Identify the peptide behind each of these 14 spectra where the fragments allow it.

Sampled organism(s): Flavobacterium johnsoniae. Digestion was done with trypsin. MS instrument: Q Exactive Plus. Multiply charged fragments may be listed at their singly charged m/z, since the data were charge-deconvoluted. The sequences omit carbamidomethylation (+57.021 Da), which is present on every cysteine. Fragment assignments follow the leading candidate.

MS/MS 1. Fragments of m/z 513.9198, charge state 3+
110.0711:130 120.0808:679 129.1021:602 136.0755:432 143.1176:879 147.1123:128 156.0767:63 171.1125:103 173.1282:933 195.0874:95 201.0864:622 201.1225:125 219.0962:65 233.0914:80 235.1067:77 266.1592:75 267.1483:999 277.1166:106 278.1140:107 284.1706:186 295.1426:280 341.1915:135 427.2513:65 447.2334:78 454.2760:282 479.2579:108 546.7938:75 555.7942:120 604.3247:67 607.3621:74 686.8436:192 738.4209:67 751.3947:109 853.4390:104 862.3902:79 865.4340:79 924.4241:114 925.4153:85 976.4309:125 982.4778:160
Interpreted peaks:
  147.1123 y1 +K
  284.1706 y2 +H
  447.2334 y3 +Y
  924.4241 y7
  201.1225 b2 +SI
  129.1021 y1-H2O
  266.1592 y2-H2O
  173.1282 a2
  110.0711 imm. H
  136.0755 imm. Y
Best hit: SISSQIENAYYHK
Chance of being right: 90%
Alternatives: none found
Mods: none; Calculated monoisotopic mass: 1538.7365 Da; Explained intensity: 32%; Organism: Flavobacterium johnsoniae; Observed mass: 1538.738 Da

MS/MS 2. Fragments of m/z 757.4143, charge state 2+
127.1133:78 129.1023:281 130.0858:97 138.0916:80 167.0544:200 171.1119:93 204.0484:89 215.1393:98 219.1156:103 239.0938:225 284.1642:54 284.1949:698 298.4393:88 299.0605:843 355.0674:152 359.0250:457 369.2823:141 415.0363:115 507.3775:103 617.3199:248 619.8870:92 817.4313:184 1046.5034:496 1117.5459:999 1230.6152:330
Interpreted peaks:
  617.3199 y5
  817.4313 y7 +TV
  1046.5034 y9 +ND
  1117.5459 y10 +A
  1230.6152 y11 +L
  171.1119 b2 +LG
  284.1949 b3 +I
  129.1023 y1-H2O
  130.0858 y1-NH3
Best hit: LGILANDTVNNIEK
Chance of being right: 90%
Alternatives: none found
Mods: none; Calculated monoisotopic mass: 1512.8148 Da; Explained intensity: 54%; Organism: Flavobacterium johnsoniae; Observed mass: 1512.814 Da

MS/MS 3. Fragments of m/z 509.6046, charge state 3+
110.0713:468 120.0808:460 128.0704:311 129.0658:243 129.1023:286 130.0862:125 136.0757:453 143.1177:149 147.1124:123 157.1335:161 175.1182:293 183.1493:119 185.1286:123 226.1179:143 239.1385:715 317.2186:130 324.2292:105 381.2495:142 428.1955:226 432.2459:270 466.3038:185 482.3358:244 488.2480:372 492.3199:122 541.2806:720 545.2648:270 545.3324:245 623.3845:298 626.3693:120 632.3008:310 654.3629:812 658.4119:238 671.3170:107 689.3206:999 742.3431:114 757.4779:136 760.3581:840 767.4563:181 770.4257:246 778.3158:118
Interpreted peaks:
  175.1182 y1 +R
  488.2480 y4 +PTD
  545.2648 y5 +G
  632.3008 y6 +S
  689.3206 y7 +G
  760.3581 y8 +A
  428.1955 b4
  541.2806 b5 +L
  654.3629 b6 +I
  767.4563 b7 +I
  671.3170 y7-H2O
  742.3431 y8-H2O
  626.3693 a6
  129.0658 internal AG
  157.1335 internal AL-CO
  185.1286 internal AL
  381.2495 internal PVAL
Best hit: CPVALIIAGSGPTDR
Chance of being right: 95%
Alternatives: CPVALLIAGSGPTDR (5%)
Mass alone cannot separate the I and L versions.
Mods: only the fixed ones; Calculated monoisotopic mass: 1525.7923 Da; Explained intensity: 51%; Observed mass: 1525.792 Da

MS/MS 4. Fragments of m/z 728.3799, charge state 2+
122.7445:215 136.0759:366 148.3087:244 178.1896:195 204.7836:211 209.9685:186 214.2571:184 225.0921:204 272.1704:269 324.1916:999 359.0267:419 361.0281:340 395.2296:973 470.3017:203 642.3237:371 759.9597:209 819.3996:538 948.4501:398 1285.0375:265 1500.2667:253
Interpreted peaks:
  272.1704 y2 +PR
  819.3996 y7
  948.4501 y8 +E
  324.1916 b3 +(pyro)-QIV
  395.2296 b4 +A
  642.3237 y6-CH4SO
Best hit: (pyro)-QIVALEIEM(ox)SAPR
Chance of being right: 90%
Alternatives: none found
Mods: cyclisation to pyroglutamate on the N-terminus and oxidation on M9; Calculated monoisotopic mass: 1454.7439 Da; Explained intensity: 50%; Organism: Flavobacterium johnsoniae; Observed mass: 1454.745 Da

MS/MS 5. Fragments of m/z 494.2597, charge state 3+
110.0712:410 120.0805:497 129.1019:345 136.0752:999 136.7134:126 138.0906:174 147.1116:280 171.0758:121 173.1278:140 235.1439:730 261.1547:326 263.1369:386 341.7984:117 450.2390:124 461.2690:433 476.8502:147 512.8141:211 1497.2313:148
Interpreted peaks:
  147.1116 y1 +K
  261.1547 y2 +N
  461.2690 y4 +TV
  263.1369 b2 +VY
  129.1019 y1-H2O
  235.1439 a2
  136.0752 imm. Y
Best hit: VYVSEGTGNITVNK
Chance of being right: 90%
Alternatives: none found
Mods: none; Calculated monoisotopic mass: 1479.7569 Da; Explained intensity: 61%; Organism: Flavobacterium johnsoniae; Observed mass: 1479.757 Da

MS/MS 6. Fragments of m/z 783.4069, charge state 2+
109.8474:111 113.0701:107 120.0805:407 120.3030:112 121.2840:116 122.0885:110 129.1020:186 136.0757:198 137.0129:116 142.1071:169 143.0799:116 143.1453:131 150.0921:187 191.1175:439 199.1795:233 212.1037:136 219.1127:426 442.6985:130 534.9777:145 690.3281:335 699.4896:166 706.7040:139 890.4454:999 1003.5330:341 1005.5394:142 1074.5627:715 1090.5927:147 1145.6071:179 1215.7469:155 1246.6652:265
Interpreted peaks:
  690.3281 y6
  890.4454 y8 +SI
  1003.5330 y9 +L
  1074.5627 y10 +A
  1145.6071 y11 +A
  1246.6652 y12 +T
  219.1127 b2 +AF
  129.1020 y1-H2O
  191.1175 a2
  143.0799 internal AA
  120.0805 imm. F
Best hit: AFTTAALSILEDEGK
Chance of being right: 99%
Alternatives: none found
Mods: none; Calculated monoisotopic mass: 1564.7985 Da; Explained intensity: 62%; Organism: Flavobacterium johnsoniae; Observed mass: 1564.799 Da

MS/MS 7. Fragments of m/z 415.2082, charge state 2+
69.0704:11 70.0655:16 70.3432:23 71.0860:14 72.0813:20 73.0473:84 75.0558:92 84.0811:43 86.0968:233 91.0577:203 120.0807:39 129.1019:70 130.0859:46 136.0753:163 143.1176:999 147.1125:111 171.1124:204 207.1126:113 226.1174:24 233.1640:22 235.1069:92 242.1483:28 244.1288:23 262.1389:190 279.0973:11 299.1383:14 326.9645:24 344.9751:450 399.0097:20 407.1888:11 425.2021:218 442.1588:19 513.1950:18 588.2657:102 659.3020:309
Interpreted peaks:
  147.1125 y1 +K
  262.1389 y2 +D
  425.2021 y3 +Y
  588.2657 y4 +Y
  659.3020 y5 +A
  171.1124 b2 +GI
  242.1483 b3 +A
  129.1019 y1-H2O
  130.0859 y1-NH3
  244.1288 y2-H2O
  407.1888 y3-H2O
  143.1176 a2
  207.1126 internal AY-CO
  235.1069 internal AY
  279.0973 internal YD
  442.1588 internal YYD
  513.1950 internal AYYD
  84.0811 imm. K-NH3
  86.0968 imm. L/I
  136.0753 imm. Y
Best hit: GIAYYDK
Chance of being right: 99%
Alternatives: none found
Mods: none; Calculated monoisotopic mass: 828.4018 Da; Explained intensity: 74%; Observed mass: 828.402 Da

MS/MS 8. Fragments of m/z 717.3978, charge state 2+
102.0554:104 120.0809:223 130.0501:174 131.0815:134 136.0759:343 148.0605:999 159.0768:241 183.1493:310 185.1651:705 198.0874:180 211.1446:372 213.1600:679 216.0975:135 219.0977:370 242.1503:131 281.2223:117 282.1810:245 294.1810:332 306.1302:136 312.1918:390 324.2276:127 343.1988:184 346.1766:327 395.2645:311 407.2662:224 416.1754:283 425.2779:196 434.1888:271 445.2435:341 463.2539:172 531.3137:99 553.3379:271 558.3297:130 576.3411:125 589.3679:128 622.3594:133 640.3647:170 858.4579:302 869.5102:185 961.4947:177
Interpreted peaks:
  148.0605 y1 +E
  219.0977 y2 +A
  306.1302 y3 +S
  434.1888 y4 +Q
  858.4579 y8
  213.1600 b2 +VL
  463.2539 b4 +YS
  576.3411 b5 +L
  130.0501 y1-H2O
  416.1754 y4-H2O
  445.2435 b4-H2O
  558.3297 b5-H2O
  869.5102 b8-H2O
  185.1651 a2
  131.0815 internal SA-CO
  159.0768 internal SA
  183.1493 internal LP-CO
  198.0874 internal QS-H2O
  211.1446 internal LP
  216.0975 internal QS
  242.1503 internal IQ
  294.1810 internal PIT-H2O
  312.1918 internal PIT
  324.2276 internal LPI
  343.1988 internal TIQ
  425.2779 internal LPIT
  553.3379 internal PITIQ
  640.3647 internal PITIQS
  102.0554 imm. E
  136.0759 imm. Y
Best hit: VLYSLPITIQSAE
Chance of being right: 99%
Alternatives: none found
Mods: none; Calculated monoisotopic mass: 1432.7813 Da; Explained intensity: 81%; Observed mass: 1432.781 Da

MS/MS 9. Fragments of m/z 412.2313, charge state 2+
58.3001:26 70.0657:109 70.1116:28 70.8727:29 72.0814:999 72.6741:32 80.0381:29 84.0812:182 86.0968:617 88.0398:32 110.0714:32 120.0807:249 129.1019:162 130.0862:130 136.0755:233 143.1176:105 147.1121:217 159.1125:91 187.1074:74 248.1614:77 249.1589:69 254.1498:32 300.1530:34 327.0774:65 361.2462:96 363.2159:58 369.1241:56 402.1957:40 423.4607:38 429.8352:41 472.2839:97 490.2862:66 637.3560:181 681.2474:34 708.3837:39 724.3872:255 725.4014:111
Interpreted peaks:
  147.1121 y1 +K
  248.1614 y2 +T
  361.2462 y3 +L
  490.2862 y4 +E
  637.3560 y5 +F
  724.3872 y6 +S
  187.1074 b2 +VS
  129.1019 y1-H2O
  130.0862 y1-NH3
  159.1125 a2
  72.0814 imm. V
  84.0812 imm. K-NH3
  86.0968 imm. L/I
  120.0807 imm. F
Best hit: VSFELTK
Chance of being right: 99%
Alternatives: none found
Mods: none; Calculated monoisotopic mass: 822.4487 Da; Explained intensity: 71%; Observed mass: 822.448 Da

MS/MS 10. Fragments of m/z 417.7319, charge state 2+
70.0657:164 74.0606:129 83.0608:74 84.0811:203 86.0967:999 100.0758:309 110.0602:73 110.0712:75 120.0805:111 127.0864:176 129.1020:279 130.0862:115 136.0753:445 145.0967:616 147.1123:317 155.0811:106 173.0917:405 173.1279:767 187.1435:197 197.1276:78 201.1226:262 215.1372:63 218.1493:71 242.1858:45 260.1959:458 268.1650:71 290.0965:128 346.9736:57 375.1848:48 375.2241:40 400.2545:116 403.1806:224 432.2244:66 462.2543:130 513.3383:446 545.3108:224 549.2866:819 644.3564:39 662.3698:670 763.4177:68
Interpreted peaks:
  147.1123 y1 +K
  260.1959 y2 +I
  375.2241 y3 +D
  462.2543 y4 +S
  549.2866 y5 +S
  662.3698 y6 +L
  763.4177 y7 +T
  173.0917 b2 +AT
  129.1020 y1-H2O
  130.0862 y1-NH3
  242.1858 y2-H2O
  644.3564 y6-H2O
  155.0811 b2-H2O
  268.1650 b3-H2O
  145.0967 a2
  173.1279 internal LS-CO
  187.1435 internal TL-CO
  197.1276 internal TL-H2O
  201.1226 internal LS
  215.1372 internal TL
  290.0965 internal SSD
  403.1806 internal LSSD
  74.0606 imm. T
  84.0811 imm. K-NH3
  86.0967 imm. L/I
Best hit: ATLSSDIK
Chance of being right: 99%
Alternatives: none found
Mods: none; Calculated monoisotopic mass: 833.4494 Da; Explained intensity: 75%; Observed mass: 833.449 Da

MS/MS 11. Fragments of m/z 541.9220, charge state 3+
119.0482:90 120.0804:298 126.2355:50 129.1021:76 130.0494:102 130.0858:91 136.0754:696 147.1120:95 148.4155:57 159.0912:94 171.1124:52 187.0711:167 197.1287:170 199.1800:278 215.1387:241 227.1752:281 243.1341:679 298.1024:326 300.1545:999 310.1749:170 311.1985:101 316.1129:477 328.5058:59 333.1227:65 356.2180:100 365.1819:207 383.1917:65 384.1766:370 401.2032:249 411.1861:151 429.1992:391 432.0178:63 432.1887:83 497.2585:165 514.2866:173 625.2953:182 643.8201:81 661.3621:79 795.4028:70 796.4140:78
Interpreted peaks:
  147.1120 y1 +K
  310.1749 y2 +Y
  625.2953 y4 +WE
  795.4028 y6 +GI
  432.1887 b4
  129.1021 y1-H2O
  130.0858 y1-NH3
  333.1227 internal NAM(ox)
  120.0804 imm. F
  136.0754 imm. Y
  159.0912 imm. W
Best hit: VNAM(ox)FSYGIWEYK
Chance of being right: 90%
Alternatives: none found
Mods: oxidation on M4; Calculated monoisotopic mass: 1622.7439 Da; Explained intensity: 23%; Observed mass: 1622.744 Da

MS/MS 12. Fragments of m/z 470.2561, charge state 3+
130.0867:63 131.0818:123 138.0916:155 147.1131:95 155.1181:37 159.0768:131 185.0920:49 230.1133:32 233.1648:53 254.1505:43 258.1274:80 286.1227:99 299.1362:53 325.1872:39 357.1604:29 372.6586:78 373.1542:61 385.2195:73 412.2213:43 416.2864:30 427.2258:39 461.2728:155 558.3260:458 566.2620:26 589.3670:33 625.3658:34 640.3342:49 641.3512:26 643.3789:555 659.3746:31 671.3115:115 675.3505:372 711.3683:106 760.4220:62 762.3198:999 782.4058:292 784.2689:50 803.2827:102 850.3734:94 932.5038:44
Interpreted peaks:
  147.1131 y1 +K
  131.0818 y2++ +N
  412.2213 y7++
  130.0867 y1-NH3
Best hit: QSNKKYTQLGNK
Chance of being right: 65%
Alternatives: ASLSYLNNEGVIK with an M+1 precursor (5%)
Different peptides fit this precursor.
Observed mass: 1407.746 Da

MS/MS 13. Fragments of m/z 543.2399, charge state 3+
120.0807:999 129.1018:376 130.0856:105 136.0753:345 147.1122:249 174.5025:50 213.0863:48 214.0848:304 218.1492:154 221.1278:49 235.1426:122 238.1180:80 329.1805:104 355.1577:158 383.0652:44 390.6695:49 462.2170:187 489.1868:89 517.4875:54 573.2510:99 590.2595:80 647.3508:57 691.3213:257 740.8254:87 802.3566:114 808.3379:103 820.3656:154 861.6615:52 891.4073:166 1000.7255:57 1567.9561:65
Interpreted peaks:
  147.1122 y1 +K
  218.1492 y2 +A
  462.2170 y4 +DE
  691.3213 y6 +TQ
  820.3656 y7 +E
  891.4073 y8 +A
  740.8254 y13++
  489.1868 b4
  808.3379 b7 +TFA
  129.1018 y1-H2O
  130.0856 y1-NH3
  329.1805 y3-H2O
  573.2510 y5-NH3
  802.3566 y7-H2O
  120.0807 imm. F
Best hit: FM(ox)GHTFAETQDEAK
Chance of being right: 98%
Alternatives: none found
Mods: oxidation on M2; Calculated monoisotopic mass: 1626.6984 Da; Explained intensity: 67%; Organism: Flavobacterium johnsoniae; Observed mass: 1626.698 Da

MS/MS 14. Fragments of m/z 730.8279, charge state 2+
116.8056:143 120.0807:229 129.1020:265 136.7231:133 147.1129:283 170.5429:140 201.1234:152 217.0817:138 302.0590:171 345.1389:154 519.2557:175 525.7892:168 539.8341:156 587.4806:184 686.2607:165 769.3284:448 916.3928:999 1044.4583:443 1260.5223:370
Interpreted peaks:
  147.1129 y1 +K
  769.3284 y6
  916.3928 y7 +F
  1044.4583 y8 +Q
  1260.5223 y10 +SE
  201.1234 b2 +IS
  129.1020 y1-H2O
  217.0817 internal SE
  345.1389 internal SEQ
  120.0807 imm. F
Best hit: ISSEQFNNCFSK
Chance of being right: 90%
Alternatives: none found
Mods: only the fixed ones; Calculated monoisotopic mass: 1459.6402 Da; Explained intensity: 71%; Organism: Flavobacterium johnsoniae; Observed mass: 1459.641 Da